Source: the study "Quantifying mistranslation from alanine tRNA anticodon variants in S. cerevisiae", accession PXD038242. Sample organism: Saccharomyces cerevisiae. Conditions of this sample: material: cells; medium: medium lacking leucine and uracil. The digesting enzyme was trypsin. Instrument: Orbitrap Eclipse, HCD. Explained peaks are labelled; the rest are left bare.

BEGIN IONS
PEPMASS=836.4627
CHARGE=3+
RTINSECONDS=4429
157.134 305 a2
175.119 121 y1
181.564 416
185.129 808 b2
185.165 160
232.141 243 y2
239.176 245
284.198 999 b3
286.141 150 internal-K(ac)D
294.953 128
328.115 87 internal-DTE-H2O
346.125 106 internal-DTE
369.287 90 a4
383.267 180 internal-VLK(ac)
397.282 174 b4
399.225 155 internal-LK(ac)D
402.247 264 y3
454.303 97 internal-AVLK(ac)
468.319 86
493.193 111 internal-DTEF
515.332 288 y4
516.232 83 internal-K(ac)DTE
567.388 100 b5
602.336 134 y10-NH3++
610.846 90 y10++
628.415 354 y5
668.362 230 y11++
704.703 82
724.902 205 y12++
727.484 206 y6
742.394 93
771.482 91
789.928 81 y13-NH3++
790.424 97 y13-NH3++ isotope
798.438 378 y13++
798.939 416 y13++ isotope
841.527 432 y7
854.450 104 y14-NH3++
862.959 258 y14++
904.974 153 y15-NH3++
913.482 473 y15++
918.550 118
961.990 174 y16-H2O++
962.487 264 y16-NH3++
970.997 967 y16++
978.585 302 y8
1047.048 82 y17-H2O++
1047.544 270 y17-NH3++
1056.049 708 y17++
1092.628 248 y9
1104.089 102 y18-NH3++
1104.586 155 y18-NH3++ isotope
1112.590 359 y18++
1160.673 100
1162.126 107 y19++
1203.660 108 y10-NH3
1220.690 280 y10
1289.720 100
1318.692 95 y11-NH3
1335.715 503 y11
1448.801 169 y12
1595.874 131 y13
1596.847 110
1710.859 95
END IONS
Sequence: LAVLK(ac)DTEFIDQNHNVLLK(ac)GR (0.90)
Calculated monoisotopic mass: 2506.3544 Da
Error: +4.7 ppm
Bond coverage: 19 of 20
Protein's organism: Saccharomyces cerevisiae
Order not fixed by the main ion series: L1-A2